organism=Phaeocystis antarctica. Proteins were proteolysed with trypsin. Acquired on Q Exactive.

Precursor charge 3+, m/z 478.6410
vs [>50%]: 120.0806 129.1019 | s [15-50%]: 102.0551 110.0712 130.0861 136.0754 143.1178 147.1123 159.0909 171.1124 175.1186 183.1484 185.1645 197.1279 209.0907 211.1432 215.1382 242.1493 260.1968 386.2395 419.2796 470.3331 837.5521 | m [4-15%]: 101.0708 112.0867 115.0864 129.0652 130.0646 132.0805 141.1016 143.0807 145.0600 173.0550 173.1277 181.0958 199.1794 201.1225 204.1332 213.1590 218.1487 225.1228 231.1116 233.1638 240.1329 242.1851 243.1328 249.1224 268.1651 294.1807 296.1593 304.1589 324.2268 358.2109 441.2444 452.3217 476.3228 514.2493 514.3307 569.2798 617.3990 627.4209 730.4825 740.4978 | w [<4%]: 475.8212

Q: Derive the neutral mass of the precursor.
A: Subtract 1.00728 from the m/z and multiply the result by 3: 1432.901 Da.

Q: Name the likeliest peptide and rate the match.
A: ELAAVLPLLKPAAK
Certainty: 0.99
Alternatives: none

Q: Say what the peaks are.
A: 102.0551 is a1; 129.1019 is y1-H2O; 130.0861 is y1-NH3; 147.1123 is y1; 201.1225 is y2-NH3; 215.1382 is a2; 218.1487 is y2; 225.1228 is b2-H2O; 240.1329 is int. PAA; 242.1493 is int. AAV; 243.1328 is b2; 296.1593 is b3-H2O; 324.2268 is int. LPL; 386.2395 is y4; 419.2796 is y8++; 452.3217 is int. PLLK; 475.8212 is y9++; 514.3307 is y5; 627.4209 is y6; 740.4978 is y7; 837.5521 is y8

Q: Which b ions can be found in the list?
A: b2.

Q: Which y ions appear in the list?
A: y1, y2, y4, y5, y6, y7, y8 and y9.

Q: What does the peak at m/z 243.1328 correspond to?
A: The ion b2 accounts for m/z 243.1328: the first 2 residues (EL), charge 1+.